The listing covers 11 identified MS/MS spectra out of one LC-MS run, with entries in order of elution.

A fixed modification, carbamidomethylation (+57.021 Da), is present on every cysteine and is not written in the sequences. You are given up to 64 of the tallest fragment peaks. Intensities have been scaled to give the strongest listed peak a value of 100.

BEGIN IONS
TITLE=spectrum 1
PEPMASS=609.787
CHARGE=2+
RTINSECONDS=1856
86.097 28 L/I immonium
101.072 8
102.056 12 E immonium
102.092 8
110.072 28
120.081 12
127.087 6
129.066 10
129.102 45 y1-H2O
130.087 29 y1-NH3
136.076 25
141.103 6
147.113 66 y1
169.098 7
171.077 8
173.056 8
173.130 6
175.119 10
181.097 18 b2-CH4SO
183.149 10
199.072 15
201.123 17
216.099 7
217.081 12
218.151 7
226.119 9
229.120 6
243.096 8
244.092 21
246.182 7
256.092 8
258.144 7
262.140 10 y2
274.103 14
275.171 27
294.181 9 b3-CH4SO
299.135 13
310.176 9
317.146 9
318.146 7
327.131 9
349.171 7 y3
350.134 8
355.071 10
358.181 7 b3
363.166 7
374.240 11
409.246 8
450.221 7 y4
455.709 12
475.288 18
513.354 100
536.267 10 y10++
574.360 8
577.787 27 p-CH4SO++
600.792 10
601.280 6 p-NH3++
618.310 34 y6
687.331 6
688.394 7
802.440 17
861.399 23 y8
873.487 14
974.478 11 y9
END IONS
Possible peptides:
#1 M(+15.99)PINEPATSDK [99%]
Chemical formula: C50H83N13O20S
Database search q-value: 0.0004
Order not fixed by the main ion series: N4-E5, P6-A7

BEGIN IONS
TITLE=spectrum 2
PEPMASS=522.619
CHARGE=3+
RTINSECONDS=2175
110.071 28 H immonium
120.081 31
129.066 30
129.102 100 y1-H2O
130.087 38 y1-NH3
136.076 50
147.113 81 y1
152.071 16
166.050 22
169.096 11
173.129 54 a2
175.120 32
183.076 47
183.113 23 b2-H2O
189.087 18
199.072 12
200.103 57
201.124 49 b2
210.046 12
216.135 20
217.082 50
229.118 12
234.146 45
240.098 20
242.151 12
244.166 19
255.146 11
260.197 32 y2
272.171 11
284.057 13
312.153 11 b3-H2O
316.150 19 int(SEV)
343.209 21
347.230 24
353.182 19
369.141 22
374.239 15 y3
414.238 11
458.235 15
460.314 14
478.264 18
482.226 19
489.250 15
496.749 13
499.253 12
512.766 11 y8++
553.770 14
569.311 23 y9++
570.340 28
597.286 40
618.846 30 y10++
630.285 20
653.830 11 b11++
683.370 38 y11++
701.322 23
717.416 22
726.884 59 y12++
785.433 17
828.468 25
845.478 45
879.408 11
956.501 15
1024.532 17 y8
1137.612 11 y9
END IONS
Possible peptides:
#1 LSEVINNRHENIK [99%]
Chemical formula: C66H112N22O22
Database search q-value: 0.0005
Order not fixed by the main ion series: N6-E10
Further peaks fit a co-eluting peptide: AQQEQLLSK (2+, m/z 522.79): b2 (200.103) | y2 (234.146) | y3 (347.230) | y4 (460.314) | y6 (717.416) | y7 (845.478)

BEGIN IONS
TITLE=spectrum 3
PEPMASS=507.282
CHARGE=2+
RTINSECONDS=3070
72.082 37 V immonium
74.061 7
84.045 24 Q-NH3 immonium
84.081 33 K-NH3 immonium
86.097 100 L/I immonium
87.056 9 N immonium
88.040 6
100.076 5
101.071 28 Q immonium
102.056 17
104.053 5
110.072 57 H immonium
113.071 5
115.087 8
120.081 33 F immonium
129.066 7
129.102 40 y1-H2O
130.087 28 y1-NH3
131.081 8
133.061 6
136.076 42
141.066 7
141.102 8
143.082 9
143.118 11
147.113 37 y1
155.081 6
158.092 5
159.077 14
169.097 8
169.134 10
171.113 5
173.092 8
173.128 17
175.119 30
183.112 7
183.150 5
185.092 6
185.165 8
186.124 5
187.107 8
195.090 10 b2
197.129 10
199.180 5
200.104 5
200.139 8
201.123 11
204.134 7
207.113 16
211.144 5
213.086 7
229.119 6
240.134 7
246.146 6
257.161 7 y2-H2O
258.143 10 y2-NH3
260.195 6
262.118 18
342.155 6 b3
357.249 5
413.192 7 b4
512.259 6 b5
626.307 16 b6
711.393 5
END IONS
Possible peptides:
#1 HGFAVNIQK [98%]
Chemical formula: C46H72N14O12
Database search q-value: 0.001
Order not fixed by the main ion series: H1-G2, I7-Q8

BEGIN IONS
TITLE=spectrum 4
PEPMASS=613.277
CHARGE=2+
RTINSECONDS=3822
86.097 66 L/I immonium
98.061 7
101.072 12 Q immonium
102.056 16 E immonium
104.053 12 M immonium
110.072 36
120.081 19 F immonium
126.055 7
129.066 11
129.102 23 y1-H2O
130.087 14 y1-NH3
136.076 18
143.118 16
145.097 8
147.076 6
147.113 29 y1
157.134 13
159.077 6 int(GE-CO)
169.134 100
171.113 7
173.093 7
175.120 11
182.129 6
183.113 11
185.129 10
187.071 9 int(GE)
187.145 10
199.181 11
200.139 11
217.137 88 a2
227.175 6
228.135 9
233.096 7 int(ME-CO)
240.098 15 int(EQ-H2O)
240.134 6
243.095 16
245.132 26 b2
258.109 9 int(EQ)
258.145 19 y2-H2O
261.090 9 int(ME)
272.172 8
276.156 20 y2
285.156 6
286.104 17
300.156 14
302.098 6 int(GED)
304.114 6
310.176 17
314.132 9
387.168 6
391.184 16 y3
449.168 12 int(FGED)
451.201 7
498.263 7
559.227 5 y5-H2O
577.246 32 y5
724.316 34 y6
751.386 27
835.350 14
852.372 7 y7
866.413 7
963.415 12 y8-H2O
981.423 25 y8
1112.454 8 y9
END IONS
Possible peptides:
#1 LMEQFGEDEK [99%]
Chemical formula: C52H80N12O20S
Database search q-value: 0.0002
Order not fixed by the main ion series: G6-E7

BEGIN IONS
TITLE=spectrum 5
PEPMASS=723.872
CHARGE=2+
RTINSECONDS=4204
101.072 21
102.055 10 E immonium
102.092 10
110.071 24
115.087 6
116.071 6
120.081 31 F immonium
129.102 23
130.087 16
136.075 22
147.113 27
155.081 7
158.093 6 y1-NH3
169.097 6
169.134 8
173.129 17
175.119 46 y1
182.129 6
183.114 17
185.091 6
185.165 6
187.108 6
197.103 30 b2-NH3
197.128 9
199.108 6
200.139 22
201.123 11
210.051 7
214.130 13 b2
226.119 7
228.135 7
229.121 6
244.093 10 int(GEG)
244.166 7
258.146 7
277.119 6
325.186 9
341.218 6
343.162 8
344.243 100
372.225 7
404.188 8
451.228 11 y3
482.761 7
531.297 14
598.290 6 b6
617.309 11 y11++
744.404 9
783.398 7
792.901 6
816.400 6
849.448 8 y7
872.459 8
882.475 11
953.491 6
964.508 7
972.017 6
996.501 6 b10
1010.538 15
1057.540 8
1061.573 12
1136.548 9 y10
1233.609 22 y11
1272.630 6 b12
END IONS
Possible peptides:
#1 GRPTGEGIVEFER [90%]
Chemical formula: C62H99N19O21
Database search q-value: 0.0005
Order not fixed by the main ion series: G1-R2, T4-E6, G7-E10, F11-E12

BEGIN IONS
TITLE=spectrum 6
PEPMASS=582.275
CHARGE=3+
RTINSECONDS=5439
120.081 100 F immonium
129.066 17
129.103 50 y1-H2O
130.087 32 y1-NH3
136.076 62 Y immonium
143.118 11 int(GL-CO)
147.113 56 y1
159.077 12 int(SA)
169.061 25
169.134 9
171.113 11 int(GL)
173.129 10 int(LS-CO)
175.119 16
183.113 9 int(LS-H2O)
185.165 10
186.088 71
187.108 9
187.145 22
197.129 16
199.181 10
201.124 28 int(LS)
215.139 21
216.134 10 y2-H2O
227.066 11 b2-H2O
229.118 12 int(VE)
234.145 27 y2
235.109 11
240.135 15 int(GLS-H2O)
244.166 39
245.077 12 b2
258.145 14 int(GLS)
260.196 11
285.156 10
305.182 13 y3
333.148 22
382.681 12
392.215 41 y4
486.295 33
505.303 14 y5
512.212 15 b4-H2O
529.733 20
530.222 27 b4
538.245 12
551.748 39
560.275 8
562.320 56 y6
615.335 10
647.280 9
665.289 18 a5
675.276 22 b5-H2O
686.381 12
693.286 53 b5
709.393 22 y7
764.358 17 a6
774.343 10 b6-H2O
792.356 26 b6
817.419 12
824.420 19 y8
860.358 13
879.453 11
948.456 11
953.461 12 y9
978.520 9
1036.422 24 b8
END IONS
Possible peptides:
#1 EDREYVEDFGLSASK [99%]
Chemical formula: C75H113N19O29
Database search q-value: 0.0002
Order not fixed by the main ion series: E1-D2, R3-E4

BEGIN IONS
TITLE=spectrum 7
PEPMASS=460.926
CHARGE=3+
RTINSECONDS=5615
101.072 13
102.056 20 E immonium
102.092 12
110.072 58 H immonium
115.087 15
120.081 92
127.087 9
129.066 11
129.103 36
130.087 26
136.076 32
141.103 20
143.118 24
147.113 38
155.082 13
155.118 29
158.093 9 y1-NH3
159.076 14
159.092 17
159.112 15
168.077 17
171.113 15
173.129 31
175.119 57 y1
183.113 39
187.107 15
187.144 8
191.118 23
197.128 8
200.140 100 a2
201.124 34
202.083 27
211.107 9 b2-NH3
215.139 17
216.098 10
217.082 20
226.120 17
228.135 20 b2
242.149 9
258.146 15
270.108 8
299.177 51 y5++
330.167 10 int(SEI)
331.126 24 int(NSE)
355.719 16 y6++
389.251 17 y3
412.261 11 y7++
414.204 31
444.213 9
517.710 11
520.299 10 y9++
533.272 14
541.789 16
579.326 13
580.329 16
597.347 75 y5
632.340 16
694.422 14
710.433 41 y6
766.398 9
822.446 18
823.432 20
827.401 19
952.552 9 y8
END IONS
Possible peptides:
#1 NLNSEIIHATLR [99%]
Chemical formula: C59H101N19O19
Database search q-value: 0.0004
Order not fixed by the main ion series: N1-L2, H8-A9, T10-L11

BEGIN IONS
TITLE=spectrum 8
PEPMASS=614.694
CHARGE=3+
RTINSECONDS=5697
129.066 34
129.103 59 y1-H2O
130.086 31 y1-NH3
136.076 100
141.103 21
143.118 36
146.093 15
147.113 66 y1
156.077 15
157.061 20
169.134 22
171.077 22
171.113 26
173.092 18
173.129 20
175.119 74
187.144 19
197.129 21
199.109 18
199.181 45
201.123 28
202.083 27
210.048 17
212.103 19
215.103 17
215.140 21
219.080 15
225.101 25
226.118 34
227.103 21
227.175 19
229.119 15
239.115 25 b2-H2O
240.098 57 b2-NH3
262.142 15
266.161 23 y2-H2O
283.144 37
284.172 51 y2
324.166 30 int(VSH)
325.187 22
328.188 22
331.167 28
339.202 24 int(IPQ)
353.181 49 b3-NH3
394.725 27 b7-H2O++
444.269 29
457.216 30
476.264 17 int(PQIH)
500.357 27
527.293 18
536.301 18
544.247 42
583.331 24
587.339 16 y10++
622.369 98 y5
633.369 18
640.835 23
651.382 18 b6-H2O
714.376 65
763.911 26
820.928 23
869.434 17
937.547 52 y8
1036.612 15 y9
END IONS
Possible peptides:
#1 QQLIVSHVTTIPQIHK [90%]
Chemical formula: C83H140N24O23
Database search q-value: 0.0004
Order not fixed by the main ion series: Q1-S6, T9-I11, P12-I14

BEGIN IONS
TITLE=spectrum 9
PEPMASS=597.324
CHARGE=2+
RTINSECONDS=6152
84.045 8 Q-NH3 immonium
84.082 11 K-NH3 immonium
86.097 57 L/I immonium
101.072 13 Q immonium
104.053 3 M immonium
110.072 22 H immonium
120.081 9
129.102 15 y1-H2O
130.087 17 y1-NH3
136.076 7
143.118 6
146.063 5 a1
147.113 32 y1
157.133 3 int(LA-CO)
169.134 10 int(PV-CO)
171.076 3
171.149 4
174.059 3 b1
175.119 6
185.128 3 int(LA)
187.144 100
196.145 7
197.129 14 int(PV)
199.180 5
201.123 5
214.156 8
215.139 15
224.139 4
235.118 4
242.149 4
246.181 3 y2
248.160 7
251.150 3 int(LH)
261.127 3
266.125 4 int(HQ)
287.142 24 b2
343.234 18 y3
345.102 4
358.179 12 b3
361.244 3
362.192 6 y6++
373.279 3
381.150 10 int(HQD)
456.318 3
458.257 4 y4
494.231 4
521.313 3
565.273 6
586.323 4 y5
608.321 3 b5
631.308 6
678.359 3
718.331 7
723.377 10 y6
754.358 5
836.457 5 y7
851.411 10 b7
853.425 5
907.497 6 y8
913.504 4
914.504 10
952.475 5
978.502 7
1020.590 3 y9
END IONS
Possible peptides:
#1 (+42.01)-MLALHQDPVK [99%]
Chemical formula: C53H88N14O15S
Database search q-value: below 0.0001
Order not fixed by the main ion series: none

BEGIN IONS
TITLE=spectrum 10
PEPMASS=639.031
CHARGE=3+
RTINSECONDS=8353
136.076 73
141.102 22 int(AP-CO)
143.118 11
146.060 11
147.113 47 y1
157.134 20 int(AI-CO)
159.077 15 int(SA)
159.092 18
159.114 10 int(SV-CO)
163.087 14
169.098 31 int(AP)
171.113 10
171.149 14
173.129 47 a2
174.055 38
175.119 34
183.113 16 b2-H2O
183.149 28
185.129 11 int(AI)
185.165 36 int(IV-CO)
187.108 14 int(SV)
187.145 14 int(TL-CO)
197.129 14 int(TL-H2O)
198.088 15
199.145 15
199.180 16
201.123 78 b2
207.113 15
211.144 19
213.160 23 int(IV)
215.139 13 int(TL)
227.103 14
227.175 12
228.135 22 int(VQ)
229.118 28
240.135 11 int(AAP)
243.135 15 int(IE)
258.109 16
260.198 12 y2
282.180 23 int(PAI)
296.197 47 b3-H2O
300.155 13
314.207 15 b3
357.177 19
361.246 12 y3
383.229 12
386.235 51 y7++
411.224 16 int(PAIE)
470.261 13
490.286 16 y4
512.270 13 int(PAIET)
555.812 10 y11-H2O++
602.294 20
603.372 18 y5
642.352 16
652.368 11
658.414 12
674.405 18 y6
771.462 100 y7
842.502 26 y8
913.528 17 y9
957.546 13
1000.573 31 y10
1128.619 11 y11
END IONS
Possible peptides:
#1 LSIVTSSVQSAAPAIETLK [99%]
Chemical formula: C84H147N21O29
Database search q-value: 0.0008
Order not fixed by the main ion series: L1-S2, V4-V8

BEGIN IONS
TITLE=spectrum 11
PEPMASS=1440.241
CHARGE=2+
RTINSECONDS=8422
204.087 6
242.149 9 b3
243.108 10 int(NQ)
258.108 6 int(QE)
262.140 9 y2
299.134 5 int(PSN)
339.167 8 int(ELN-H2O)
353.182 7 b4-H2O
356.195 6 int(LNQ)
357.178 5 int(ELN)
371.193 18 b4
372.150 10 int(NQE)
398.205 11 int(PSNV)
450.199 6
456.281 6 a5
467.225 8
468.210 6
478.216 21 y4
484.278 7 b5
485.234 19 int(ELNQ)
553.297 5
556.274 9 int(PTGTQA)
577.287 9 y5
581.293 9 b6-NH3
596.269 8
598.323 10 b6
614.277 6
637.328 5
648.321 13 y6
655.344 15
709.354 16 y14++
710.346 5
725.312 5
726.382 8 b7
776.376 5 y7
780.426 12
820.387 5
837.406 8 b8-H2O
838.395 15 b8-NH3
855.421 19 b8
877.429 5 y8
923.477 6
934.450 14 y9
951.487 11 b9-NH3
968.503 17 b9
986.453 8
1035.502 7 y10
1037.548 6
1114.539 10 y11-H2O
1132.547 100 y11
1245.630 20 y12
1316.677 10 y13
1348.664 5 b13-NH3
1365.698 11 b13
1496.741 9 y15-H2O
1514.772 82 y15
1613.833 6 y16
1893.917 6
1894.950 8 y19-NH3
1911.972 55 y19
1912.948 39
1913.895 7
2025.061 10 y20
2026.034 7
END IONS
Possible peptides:
#1 AGIELNQELPSNVPTALPTGTQAVSEDK [99%]
Chemical formula: C123H203N33O46
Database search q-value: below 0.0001
Order not fixed by the main ion series: A1-I3, P10-N12, S25-E26, D27-K28

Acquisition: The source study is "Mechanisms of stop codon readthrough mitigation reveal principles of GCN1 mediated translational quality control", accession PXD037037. Organisms in this study: Caenorhabditis elegans and Homo sapiens. Cleaved with trypsin. Acquisition details: instrument Q Exactive HF, fragmentation HCD.